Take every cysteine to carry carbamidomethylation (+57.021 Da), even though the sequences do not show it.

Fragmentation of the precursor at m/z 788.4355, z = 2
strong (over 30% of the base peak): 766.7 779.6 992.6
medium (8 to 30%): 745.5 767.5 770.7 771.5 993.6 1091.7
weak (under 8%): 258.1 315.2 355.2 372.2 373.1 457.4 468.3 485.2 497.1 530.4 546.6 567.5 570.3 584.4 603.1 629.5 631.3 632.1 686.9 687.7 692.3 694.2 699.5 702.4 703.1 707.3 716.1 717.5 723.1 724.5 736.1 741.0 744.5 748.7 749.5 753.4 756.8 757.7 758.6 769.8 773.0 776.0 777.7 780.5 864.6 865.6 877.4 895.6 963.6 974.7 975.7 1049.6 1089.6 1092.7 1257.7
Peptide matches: unidentified

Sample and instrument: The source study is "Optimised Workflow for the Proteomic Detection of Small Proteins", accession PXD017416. The sample originates from Bacillus subtilis subsp. subtilis str. 168. Recorded for this sample: strain: 168 trp+; material: cells; extract: Lys-C digest; method: LTQ Orbitrap Elite, CID. Ions fragmented via CID. Fragment m/z values are accurate only to about 0.5.